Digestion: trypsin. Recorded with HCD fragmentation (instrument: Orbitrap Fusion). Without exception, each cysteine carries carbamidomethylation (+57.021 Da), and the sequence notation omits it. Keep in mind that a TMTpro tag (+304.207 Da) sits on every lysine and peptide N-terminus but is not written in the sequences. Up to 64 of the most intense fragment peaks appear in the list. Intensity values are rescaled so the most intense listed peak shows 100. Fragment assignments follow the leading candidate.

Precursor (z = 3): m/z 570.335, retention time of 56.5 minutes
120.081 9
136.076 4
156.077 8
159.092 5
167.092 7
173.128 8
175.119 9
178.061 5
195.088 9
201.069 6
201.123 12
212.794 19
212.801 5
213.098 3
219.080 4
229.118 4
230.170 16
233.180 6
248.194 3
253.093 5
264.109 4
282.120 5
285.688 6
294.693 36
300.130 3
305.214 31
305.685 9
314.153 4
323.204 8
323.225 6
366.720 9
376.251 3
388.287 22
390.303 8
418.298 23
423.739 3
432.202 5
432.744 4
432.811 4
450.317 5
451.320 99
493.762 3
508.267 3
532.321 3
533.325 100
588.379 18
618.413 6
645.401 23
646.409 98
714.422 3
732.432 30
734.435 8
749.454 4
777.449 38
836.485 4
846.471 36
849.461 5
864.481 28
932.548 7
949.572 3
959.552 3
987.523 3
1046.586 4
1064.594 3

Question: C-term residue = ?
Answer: Lysine (K)

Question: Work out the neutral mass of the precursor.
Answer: In daltons, 1707.983, from (m/z − 1.00728) × 3.

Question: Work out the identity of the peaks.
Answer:
451.320  y1 +K
588.379  y2 +H
294.693  y2^2
645.401  y3 +G
323.204  y3^2
732.432  y4 +S
366.720  y4^2
932.548  y6 +SI
418.298  b1 +I
533.325  b2 +D
646.409  b3 +L
777.449  b4 +M
864.481  b5 +S
1064.594  b7 +IS
714.422  y4-H2O
846.471  b5-H2O
959.552  b6-H2O
1046.586  b7-H2O
390.303  a1
618.413  a3
749.454  a4
836.485  a5
167.092  int. GH-CO
173.128  int. SI-CO
195.088  int. GH
201.069  int. MS-H2O
201.123  int. SI
219.080  int. MS
229.118  int. DL
264.109  int. SGH-H2O
282.120  int. SGH
305.214  intact tag

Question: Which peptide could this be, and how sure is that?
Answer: IDLMSISGHK
How sure: 0.99
Next best: none found

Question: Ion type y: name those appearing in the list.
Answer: y1, y2, y3, y4 and y6.

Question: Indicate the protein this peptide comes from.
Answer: Cysteine desulfurase (Nfs1, Q99P39), residues 243 to 252.

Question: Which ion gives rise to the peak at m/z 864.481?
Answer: m/z 864.481 is due to b5, that is, the first 5 residues (IDLMS), charge 1+.

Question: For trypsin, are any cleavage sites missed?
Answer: Missed sites: 0.